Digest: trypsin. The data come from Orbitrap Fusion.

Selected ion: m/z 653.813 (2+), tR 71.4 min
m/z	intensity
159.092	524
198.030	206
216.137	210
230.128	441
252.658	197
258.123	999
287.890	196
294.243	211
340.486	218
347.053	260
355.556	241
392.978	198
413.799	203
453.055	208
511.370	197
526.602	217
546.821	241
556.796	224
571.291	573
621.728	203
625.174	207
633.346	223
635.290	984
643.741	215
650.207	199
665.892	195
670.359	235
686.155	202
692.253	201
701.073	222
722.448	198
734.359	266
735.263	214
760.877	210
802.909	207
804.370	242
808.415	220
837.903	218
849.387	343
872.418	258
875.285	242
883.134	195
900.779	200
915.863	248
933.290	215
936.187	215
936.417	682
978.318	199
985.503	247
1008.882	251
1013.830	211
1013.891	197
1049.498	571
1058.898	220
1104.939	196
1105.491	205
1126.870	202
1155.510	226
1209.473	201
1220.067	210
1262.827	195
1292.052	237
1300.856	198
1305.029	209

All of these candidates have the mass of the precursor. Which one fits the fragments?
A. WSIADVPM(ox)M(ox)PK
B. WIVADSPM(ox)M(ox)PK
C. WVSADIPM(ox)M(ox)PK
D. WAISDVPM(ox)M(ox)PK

D, that is, WAISDVPM(ox)M(ox)PK. Matched ions (b and y): 3 for A, 1 for B, 1 for C and 6 for D.

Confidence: 0.99
Marked peaks: {"b2": 258.123, "y5": 635.290, "y8": 936.417, "y5-CH4SO": 571.291, "y9": 1049.498, "immonium W": 159.092, "a2": 230.128, "y7": 849.387, "y6": 734.359, "y8-CH4SO": 872.418, "y9-CH4SO": 985.503, "y6-CH4SO": 670.359}